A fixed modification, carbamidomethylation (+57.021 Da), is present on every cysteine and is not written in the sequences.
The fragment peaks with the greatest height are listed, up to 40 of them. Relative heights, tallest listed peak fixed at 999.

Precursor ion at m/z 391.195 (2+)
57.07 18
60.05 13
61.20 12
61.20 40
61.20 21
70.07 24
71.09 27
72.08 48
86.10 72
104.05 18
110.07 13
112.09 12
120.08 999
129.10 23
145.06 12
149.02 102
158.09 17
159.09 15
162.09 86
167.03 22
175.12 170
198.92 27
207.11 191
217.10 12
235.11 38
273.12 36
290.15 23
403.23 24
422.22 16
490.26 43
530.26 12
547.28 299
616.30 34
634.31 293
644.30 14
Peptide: FSGSIDR (confidence 99%)
Chemical formula: C33H52N10O12
Bond coverage: 6 of 6
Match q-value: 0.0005
Neutral mass: 780.375 Da
Order taken from the database: none
Fragment matches: 175.12 (y1), 290.15 (y2), 403.23 (y3), 490.26 (y4), 547.28 (y5), 634.31 (y6), 235.11 (b2), 158.09 (y1-NH3), 273.12 (y2-NH3), 530.26 (y5-NH3), 616.30 (y6-H2O), 217.10 (b2-H2O), 207.11 (a2), 145.06 (internal SG), 60.05 (immonium S), 86.10 (immonium L/I), 112.09 (immonium R-NH3), 120.08 (immonium F)

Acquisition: The sample was taken from Rattus norvegicus. The sample: method: nanoLC-MS/MS, data-dependent acquisition, label-free. The protein sample was treated with trypsin for digestion.